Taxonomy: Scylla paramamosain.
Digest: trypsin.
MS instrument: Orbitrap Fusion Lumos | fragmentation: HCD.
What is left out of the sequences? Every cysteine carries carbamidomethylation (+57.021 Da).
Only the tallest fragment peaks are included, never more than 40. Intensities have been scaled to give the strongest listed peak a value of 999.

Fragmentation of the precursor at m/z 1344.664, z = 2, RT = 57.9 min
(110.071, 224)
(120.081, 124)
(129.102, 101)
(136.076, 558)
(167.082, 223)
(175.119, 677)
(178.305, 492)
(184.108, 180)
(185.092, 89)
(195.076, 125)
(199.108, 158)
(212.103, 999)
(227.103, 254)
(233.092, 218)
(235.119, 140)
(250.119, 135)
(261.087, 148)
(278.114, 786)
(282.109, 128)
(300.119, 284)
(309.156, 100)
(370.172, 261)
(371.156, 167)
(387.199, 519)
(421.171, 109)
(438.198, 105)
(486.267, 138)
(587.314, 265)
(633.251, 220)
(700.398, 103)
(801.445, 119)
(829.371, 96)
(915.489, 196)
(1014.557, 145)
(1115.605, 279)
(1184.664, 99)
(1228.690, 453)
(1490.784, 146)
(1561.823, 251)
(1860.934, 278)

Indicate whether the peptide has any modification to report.
Nope.

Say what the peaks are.
175.119 -> y1, 387.199 -> y3, 486.267 -> y4, 587.314 -> y5, 700.398 -> y6, 801.445 -> y7, 915.489 -> y8, 1014.557 -> y9, 1115.605 -> y10, 1228.690 -> y11, 1490.784 -> y13, 1561.823 -> y14, 1860.934 -> y17, 278.114 -> b2, 370.172 -> y3-NH3, 261.087 -> b2-NH3, 250.119 -> a2, 167.082 -> int. PS-H2O, 184.108 -> int. PN-CO, 185.092 -> int. PS, 199.108 -> int. PE-CO, 212.103 -> int. PN, 227.103 -> int. PE, 282.109 -> int. PSD-H2O, 300.119 -> int. PSD, 309.156 -> int. PNP, 371.156 -> int. PSDA, 421.171 -> int. SDAF, 438.198 -> int. PNPE, 633.251 -> int. PSDAFD, 120.081 -> imm F, 136.076 -> imm Y

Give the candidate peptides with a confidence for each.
{"YNIPNPEPSDAFDLTVNTITVPDR": 0.99}

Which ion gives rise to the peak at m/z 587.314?
The peak at m/z 587.314 is y5: the last 5 residues (TVPDR), charge 1+.

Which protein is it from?
Alpha-2-macroglobulin (a2m, S6DEP8), residues 1355 to 1378.